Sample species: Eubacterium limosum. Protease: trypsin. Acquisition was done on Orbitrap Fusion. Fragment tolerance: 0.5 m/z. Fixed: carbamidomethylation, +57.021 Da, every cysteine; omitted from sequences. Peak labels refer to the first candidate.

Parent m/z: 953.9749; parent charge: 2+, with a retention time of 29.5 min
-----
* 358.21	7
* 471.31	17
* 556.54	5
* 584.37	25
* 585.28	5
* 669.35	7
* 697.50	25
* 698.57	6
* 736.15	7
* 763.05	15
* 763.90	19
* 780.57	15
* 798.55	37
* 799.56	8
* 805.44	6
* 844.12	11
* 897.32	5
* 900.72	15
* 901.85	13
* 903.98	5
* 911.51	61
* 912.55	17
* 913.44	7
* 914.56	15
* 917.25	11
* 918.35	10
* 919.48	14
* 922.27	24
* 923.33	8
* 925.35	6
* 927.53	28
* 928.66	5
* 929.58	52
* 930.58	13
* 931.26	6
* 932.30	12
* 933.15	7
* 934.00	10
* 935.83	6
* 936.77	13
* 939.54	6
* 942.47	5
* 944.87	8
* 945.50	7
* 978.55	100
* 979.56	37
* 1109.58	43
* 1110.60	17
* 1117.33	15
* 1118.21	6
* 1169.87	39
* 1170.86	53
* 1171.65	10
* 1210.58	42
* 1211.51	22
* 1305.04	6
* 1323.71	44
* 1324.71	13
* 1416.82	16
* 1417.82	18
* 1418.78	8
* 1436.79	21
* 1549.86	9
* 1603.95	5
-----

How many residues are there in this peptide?
16 amino acid residues.

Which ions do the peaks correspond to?
358.21 b3+
471.31 b4+
556.54 a5+
584.37 b5+
585.28 b5+ iso1
669.35 a6+
697.50 b6+
698.57 b6+ iso1
780.57 b7-H2O+
798.55 b7+
799.56 b7+ iso1
844.12 y14++
911.51 b8-H2O+
912.55 b8-H2O+ iso1
929.58 b8+
930.58 b8+ iso1
978.55 y8+
979.56 y8+ iso1
1109.58 y9+
1110.60 y9+ iso1
1210.58 y10+
1211.51 y10+ iso1
1323.71 y11+
1324.71 y11+ iso1
1436.79 y12+
1549.86 y13+
1603.95 b14+

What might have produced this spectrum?
1) GYHLILTMPETM(+15.99)SIER | strong, 95%

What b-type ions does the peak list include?
b3, b4, b5, b6, b7, b8 and b14.

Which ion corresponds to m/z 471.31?
That's b4+ at m/z 471.31, in other words the first 4 residues (GYHL), charge 1+.

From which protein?
Cysteine synthase (B2M23_03850, A0AAC9QSC8), residues 89 to 104 (not unique: other genes encoding it, 2).